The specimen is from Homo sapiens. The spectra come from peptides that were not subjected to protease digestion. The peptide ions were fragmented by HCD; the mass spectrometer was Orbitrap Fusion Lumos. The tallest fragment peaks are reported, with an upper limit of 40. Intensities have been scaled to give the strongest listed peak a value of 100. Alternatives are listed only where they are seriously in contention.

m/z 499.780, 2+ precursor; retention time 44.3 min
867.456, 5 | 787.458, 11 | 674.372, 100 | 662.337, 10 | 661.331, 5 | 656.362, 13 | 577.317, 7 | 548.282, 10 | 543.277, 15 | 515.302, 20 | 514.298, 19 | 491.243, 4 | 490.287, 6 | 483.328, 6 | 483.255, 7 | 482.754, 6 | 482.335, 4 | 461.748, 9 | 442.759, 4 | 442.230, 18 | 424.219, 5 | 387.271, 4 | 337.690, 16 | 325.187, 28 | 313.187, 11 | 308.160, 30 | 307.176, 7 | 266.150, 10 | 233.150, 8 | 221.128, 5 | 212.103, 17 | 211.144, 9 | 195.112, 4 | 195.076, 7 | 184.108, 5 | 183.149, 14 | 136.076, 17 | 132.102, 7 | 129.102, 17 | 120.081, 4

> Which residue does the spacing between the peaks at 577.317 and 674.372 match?
Measured gap 97.055 versus residue mass 97.053: a match to proline (P).

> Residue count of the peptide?
9 residues.

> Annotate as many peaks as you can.
ion	m/z
y1+	132.102
y2+	233.150
y4+	490.287
y5+	577.317
y6+	674.372
y6++	337.690
y7+	787.458
y8++	442.759
b2+	212.103
b3+	325.187
b8+	867.456
y6-H2O+	656.362
b2-NH3+	195.076
b3-H2O+	307.176
b3-NH3+	308.160
a2+	184.108
PL-CO internal	183.149
PL internal	211.144
PSK internal	313.187
PSKE internal	442.230
PSKET internal	543.277

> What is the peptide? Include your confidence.
NPLPSKETI, confident, 99%

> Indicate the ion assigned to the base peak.
For m/z 674.372, the assignment is y6+: the last 6 residues (PSKETI), charge 1+.

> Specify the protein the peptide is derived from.
Thymosin beta-4 (TMSB4X, P62328), residues 27 to 35.

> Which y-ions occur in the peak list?
y1, y2, y4, y5, y6, y7 and y8.

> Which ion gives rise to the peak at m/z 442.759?
The peak at m/z 442.759 is the ion y8++, which here means the last 8 residues (PLPSKETI), charge 2+.